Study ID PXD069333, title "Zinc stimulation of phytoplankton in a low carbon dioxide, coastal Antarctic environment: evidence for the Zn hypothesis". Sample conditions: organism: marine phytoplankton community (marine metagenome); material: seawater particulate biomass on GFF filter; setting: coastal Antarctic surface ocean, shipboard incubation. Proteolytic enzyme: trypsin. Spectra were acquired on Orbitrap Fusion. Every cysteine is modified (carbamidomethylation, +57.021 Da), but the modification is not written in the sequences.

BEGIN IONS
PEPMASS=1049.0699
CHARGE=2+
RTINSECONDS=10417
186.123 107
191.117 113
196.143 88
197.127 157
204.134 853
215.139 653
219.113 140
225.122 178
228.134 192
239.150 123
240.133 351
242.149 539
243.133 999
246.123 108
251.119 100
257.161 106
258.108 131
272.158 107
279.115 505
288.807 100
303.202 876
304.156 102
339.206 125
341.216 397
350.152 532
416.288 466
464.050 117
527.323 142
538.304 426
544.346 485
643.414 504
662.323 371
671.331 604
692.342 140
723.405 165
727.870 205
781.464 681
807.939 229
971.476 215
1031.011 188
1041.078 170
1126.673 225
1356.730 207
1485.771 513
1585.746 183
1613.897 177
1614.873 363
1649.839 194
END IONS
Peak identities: y2+ = 204.134, y3+ = 303.202, y4+ = 416.288, y5+ = 544.346, y6+ = 643.414, y10+ = 1126.673, y12+ = 1356.730, y13+ = 1485.771, y14+ = 1613.897, b2+ = 243.133, b8+ = 971.476, b11++ = 671.331, b12++ = 727.870, y2-H2O+ = 186.123, y5-NH3+ = 527.323, b2-H2O+ = 225.122, b6-H2O+ = 723.405, b11-H2O++ = 662.323, a2+ = 215.139, int VQ = 228.134, int LQ = 242.149, int QK = 257.161, int QE = 258.108, int IVQ = 341.216
Sequence: EILQKEDDLQEIVQLVGK
Confidence: confident
Not ruled out: nothing close
Theoretical neutral mass: 2096.1365 Da
Precursor error: -5.4 ppm
Share of listed intensity explained: 64%
Bonds covered: 11 of 17
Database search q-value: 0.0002
Order not shown by the fragments: E1-I2, L3-Q4, L9-E11, G17-K18